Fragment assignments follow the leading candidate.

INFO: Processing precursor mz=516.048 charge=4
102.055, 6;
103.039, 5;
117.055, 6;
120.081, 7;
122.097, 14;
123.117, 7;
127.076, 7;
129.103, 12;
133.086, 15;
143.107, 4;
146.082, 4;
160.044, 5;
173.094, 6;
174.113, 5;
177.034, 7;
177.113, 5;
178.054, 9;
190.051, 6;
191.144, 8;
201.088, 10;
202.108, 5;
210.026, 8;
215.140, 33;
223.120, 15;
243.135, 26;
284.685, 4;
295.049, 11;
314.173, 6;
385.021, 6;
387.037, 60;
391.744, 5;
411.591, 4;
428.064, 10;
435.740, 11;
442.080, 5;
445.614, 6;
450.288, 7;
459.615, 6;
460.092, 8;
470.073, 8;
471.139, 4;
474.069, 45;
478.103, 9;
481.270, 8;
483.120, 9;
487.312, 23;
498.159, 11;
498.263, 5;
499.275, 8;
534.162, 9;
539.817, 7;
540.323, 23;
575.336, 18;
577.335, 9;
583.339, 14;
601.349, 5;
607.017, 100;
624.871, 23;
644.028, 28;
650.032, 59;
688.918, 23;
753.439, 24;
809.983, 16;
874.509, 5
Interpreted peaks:
102.055 Imm-E
173.094 internal EA-CO
201.088 internal EA
215.140 a(2)
243.135 b(2)
314.173 b(3)
459.615 y(12) 3+
539.817 y(9) 2+
540.323 y(14) 3+
575.336 y(10) 2+
583.339 y(15) 3+
607.017 y(16) 3+
624.871 y(11) 2+
650.032 y(17) 3+
688.918 y(12) 2+
753.439 y(13) 2+
809.983 y(14) 2+
874.509 y(15) 2+
Top candidate: IEAELEKVAHQLQALRRG
P(correct): 99%
Bonds covered: 9 of 17; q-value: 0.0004; Source protein: Chromogranin-A (CHGA, P10645); Precursor neutral mass: 2060.163 Da; Order not shown by the fragments: H10-G18

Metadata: The sample analysed here came from Homo sapiens. Digestion protocol: none (no protease). The instrument was Orbitrap Exploris 480.